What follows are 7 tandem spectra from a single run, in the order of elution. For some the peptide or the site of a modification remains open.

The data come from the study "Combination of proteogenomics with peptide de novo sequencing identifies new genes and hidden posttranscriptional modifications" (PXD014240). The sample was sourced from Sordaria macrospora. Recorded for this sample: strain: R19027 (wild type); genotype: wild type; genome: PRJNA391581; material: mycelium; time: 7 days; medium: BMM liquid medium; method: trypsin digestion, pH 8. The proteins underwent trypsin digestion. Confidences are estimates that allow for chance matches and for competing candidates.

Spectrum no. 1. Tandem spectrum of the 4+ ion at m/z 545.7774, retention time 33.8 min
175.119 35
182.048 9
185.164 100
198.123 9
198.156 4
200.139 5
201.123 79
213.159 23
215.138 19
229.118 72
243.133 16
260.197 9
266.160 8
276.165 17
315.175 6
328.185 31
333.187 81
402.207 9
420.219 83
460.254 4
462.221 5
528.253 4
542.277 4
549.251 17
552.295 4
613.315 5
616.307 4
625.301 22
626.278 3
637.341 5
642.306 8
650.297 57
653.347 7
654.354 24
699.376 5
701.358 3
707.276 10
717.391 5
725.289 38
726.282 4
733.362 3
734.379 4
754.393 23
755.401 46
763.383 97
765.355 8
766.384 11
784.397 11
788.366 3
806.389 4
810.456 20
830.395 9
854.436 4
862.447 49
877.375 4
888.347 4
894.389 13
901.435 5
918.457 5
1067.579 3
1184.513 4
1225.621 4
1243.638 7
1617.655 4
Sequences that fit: {"VIELFHKEPAKYPGC[Trioxidation]SGTR": "low"}
Peak identities:
175.119 → y1
185.164 → a2
213.159 → b2
276.165 → y2
315.175 → y3-H2O
333.187 → y3
402.207 → y4-H2O
420.219 → y4
460.254 → internal PAKY
707.276 → y7-H2O
725.289 → y7
888.347 → y8

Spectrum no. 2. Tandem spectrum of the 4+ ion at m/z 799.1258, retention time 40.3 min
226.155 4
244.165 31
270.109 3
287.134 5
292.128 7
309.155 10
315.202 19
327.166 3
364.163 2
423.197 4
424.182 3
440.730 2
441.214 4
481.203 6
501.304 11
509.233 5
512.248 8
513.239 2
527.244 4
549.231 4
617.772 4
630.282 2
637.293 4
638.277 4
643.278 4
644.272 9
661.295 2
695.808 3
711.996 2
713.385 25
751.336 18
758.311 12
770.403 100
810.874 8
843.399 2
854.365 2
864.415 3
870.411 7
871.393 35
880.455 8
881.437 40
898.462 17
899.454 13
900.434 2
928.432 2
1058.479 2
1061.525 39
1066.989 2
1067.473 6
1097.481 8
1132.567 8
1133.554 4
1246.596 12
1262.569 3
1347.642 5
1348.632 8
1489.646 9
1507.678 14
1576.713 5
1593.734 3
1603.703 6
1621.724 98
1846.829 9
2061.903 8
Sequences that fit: {"IDN[Deamidated]HYNIPEHSSVNPQTNAYQGPDSVAPK": "high"}
Peak identities:
226.155 → y2-H2O
244.165 → y2
270.109 → internal GPD
287.134 → internal TNA
292.128 → internal YQ
309.155 → internal PQT-H2O
315.202 → y3
327.166 → internal PQT
364.163 → internal PEH
440.730 → y9-H2O++
441.214 → y9-NH3++
481.203 → b4
501.304 → y5
512.248 → internal PQTNA
617.772 → b10++
637.293 → internal PEHSSV
644.272 → b5
661.295 → b11++
695.808 → b12-H2O++
713.385 → y7
758.311 → b6
770.403 → y8
843.399 → a7
854.365 → b7-NH3
871.393 → b7
880.455 → y9-H2O
881.437 → y9-NH3
898.462 → y9
928.432 → y18-NH3++
1058.479 → b19-NH3++
1061.525 → y10
1066.989 → b19++
1097.481 → b9
1132.567 → y11
1246.596 → y12
1347.642 → y13
1348.632 → y25-NH3++
1489.646 → b13-H2O
1507.678 → b13
1593.734 → a14
1603.703 → b14-H2O
1621.724 → b14
1846.829 → b16
2061.903 → b18

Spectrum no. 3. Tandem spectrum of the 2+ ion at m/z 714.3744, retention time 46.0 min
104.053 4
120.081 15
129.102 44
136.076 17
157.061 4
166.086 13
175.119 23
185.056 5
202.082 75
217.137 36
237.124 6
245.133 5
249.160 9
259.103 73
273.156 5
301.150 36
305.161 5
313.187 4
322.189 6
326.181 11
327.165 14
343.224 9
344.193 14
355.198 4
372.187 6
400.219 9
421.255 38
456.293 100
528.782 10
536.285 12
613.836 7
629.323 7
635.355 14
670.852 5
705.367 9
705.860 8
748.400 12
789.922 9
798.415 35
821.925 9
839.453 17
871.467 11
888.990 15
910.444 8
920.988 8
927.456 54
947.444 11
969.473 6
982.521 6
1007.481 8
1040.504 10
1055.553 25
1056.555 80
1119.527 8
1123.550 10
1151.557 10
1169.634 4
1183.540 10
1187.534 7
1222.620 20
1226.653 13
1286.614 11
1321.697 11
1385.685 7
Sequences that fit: {"SNGIKEYVDVFR with an M+1 precursor": "very high"}
Peak identities:
120.081 → imm. F
136.076 → imm. Y
175.119 → y1
185.056 → b2-NH3
202.082 → b2
259.103 → b3
305.161 → y2-NH3
322.189 → y2
344.193 → a4
372.187 → b4
421.255 → y3
536.285 → y4
629.323 → b6
635.355 → y5
798.415 → y6
927.456 → y7
1055.553 → y8
1056.555 → y8 isotope
1321.697 → y11-H2O

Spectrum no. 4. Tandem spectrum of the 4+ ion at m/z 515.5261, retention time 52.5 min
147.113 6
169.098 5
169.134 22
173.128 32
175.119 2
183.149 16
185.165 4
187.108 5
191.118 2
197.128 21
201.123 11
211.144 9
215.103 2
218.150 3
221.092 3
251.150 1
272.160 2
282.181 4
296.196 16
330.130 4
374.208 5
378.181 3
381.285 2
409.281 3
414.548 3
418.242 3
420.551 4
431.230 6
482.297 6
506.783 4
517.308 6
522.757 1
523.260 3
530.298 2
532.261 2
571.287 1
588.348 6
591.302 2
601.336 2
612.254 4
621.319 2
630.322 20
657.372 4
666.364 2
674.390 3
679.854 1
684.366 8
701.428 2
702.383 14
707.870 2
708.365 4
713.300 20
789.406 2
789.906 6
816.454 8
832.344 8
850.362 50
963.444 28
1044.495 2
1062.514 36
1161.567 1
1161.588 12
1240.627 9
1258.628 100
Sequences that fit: {"SIAPIYGVPVVLHTD[Dehydrated]HC[Carbamidomethyl]AK": "high"}
Peak identities:
147.113 → y1
169.098 → internal AP
169.134 → internal VP-CO
173.128 → a2
183.149 → internal PI-CO
197.128 → internal VP
201.123 → b2
211.144 → internal PI
218.150 → y2
221.092 → internal YG
251.150 → internal LH
272.160 → b3
282.181 → internal IAP
296.196 → internal VPV
374.208 → internal PIY
378.181 → y3
409.281 → internal PVVL
431.230 → internal PIYG
482.297 → b5
522.757 → y9-H2O++
530.298 → internal PIYGV
612.254 → y5
674.390 → a7
684.366 → b7-H2O
702.383 → b7
707.870 → y13++
713.300 → y6
789.406 → y14++
832.344 → y7-H2O
850.362 → y7
963.444 → y8
1044.495 → y9-H2O
1062.514 → y9
1161.588 → y10
1240.627 → y11-H2O
1258.628 → y11

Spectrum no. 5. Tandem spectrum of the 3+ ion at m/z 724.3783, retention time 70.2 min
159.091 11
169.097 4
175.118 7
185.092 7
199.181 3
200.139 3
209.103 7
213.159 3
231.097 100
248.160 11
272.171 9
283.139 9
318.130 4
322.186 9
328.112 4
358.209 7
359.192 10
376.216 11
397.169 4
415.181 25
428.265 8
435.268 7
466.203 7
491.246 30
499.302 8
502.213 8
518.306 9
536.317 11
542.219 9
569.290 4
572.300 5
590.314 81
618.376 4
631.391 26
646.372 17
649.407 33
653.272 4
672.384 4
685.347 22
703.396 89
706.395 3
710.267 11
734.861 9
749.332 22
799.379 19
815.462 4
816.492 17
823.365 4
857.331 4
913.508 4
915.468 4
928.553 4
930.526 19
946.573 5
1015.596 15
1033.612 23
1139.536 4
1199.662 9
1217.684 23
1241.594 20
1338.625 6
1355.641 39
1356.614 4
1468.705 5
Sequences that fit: {"KIWAFGPDTN[Ammonia-loss]GANLLVDQTK": "moderate"}
Peak identities:
159.091 → imm. W
213.159 → internal LV
248.160 → y2
358.209 → y3-H2O
359.192 → y3-NH3
376.216 → y3
428.265 → b3
491.246 → y4
499.302 → b4
572.300 → y5-H2O
590.314 → y5
618.376 → a5
646.372 → b5
703.396 → b6
734.861 → b14++
816.492 → y7
913.508 → y8-NH3
915.468 → b8
930.526 → y8
1241.594 → b12
1338.625 → b13-NH3
1355.641 → b13
1468.705 → b14

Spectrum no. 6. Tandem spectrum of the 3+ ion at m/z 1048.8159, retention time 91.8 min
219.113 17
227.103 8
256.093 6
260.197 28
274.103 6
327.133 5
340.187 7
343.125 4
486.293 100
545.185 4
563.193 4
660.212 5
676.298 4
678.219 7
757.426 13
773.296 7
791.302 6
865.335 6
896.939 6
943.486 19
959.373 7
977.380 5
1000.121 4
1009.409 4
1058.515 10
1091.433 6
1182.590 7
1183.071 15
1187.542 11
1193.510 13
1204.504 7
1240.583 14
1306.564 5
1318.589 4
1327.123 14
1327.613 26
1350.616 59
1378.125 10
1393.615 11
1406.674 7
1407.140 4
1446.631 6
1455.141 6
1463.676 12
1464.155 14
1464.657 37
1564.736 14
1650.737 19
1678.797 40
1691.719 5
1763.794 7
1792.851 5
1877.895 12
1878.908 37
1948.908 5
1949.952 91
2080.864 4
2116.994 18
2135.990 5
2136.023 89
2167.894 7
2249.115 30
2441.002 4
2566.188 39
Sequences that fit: unknown

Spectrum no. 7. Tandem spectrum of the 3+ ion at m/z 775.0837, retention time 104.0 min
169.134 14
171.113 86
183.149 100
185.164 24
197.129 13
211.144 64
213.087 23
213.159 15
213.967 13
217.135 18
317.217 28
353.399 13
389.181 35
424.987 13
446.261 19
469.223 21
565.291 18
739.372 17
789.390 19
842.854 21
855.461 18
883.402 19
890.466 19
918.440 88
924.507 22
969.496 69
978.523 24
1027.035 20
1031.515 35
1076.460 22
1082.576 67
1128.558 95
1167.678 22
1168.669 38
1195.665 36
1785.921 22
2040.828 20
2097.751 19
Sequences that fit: {"GITPLGPVPDILPLEEDVEAVK with a sodium ion in place of a proton (+21.982 Da); the site is not settled": "low"}
Peak identities:
169.134 → internal PV-CO
171.113 → b2
183.149 → internal PL-CO
197.129 → internal PV
211.144 → internal PL
317.217 → y3
446.261 → y4
469.223 → internal PLEE
789.390 → y7
918.440 → y8
969.496 → b10
1031.515 → y9
1082.576 → b11
1128.558 → y10
1195.665 → b12